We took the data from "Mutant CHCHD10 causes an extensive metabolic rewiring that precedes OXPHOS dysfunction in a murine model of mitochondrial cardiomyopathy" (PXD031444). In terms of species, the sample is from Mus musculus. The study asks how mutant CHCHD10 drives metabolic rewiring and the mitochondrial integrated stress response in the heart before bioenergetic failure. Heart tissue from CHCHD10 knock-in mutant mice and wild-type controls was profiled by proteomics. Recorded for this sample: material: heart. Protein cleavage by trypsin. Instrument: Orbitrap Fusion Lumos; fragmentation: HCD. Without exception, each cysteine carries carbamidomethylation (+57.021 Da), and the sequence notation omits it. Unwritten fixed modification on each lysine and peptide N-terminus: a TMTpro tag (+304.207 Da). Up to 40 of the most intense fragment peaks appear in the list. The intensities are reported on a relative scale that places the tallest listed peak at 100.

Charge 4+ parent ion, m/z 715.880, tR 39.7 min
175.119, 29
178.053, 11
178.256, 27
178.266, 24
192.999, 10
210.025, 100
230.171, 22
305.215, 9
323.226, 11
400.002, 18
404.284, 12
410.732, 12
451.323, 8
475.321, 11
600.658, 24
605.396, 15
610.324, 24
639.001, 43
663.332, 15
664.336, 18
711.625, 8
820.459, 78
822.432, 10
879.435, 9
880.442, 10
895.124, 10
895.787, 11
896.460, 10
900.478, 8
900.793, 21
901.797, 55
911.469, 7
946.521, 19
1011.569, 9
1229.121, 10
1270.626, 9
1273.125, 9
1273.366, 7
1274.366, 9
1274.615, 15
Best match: VALENDDRSEEEKYTAVQR (fairly confident)
PTMs: only the fixed ones
Intensity explained: 24%
Measured neutral mass: 2859.491 Da
Order not fixed by the main ion series: L3-D6, S9-Q18
Identified fragments: 639.001 -> y13 3+, 175.119 -> y1, 600.658 -> y12 3+, 946.521 -> b6, 404.284 -> b1, 475.321 -> b2, 1229.121 -> y18 2+, 822.432 -> y11 2+, 305.215 -> whole tag, 711.625 -> prec-NH3 4+, 900.478 -> y12 2+